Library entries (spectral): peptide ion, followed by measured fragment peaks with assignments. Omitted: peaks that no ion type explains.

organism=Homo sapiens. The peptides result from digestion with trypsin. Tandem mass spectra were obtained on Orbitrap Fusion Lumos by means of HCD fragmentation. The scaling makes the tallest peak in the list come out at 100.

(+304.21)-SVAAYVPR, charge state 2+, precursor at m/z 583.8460
136.076 [39.71] <immonium Y>
158.092 [5.91] <y1-NH3>
175.119 [28.60] <y1>
255.145 [75.50] <y2-NH3>
272.172 [66.22] <y2>
305.215 [7.08] <intact tag>
306.145 [4.52] <int(AAY)>
354.214 [7.36] <y3-NH3>
364.252 [5.07] <a1>
371.240 [10.66] <y3>
392.247 [19.37] <b1>
405.213 [6.85] <int(VAAY)>
491.315 [14.86] <b2>
534.303 [6.61] <y4>
562.352 [29.96] <b3>
574.841 [7.06] <p-H2O²⁺>
605.340 [10.27] <y5>
633.390 [92.81] <b4>
676.377 [20.81] <y6>
768.458 [18.61] <a5>
775.445 [19.23] <y7>
778.437 [5.03] <b5-H2O>
796.452 [100.00] <b5>
867.526 [6.78] <a6>
895.520 [47.10] <b6>
Est. probability: 0.99

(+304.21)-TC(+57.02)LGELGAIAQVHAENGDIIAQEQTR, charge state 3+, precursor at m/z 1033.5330
110.071 [31.98] <immonium H>
175.119 [10.28] <y1>
200.103 [7.29] <int(AQ)>
209.103 [12.70] <int(HA)>
237.134 [7.50] <int(VH)>
313.187 [9.65] <int(IAQ)>
404.225 [14.39] <y3>
406.262 [12.02] <b1>
533.268 [13.50] <y4>
566.293 [11.00] <b2>
661.326 [13.32] <y5>
679.378 [21.06] <b3>
732.364 [37.48] <y6>
736.399 [11.94] <b4>
782.877 [7.61] <y14-NH3²⁺>
791.384 [39.26] <y14²⁺>
827.950 [28.57] <b13²⁺>
828.451 [32.23] <b13²⁺+i>
845.448 [26.06] <y7>
863.468 [16.47] <b14²⁺>
865.442 [62.15] <b5>
927.990 [11.82] <b15²⁺>
928.491 [16.78] <b15²⁺+i>
958.531 [48.70] <y8>
978.526 [34.90] <b6>
1027.863 [22.33] <p-NH3³⁺>
1035.547 [26.76] <b7>
1071.035 [16.47] <b18²⁺>
1073.559 [10.69] <y9>
1106.584 [88.48] <b8>
1127.577 [7.47] <b19²⁺>
1128.078 [12.62] <b19²⁺+i>
1130.580 [32.34] <y10>
1219.668 [39.34] <b9>
1244.623 [50.52] <y11>
1290.705 [33.95] <b10>
1355.657 [9.30] <y12-H2O>
1356.651 [13.51] <y12-NH3>
1373.666 [65.86] <y12>
1418.764 [28.27] <b11>
1444.703 [100.00] <y13>
1517.832 [27.62] <b12>
1564.741 [10.37] <y14-NH3>
1581.761 [91.98] <y14>
1680.828 [21.14] <y15>
1681.831 [24.35] <y15+i>
1808.887 [11.91] <y16>
1879.925 [14.30] <y17>
Est. probability: 0.99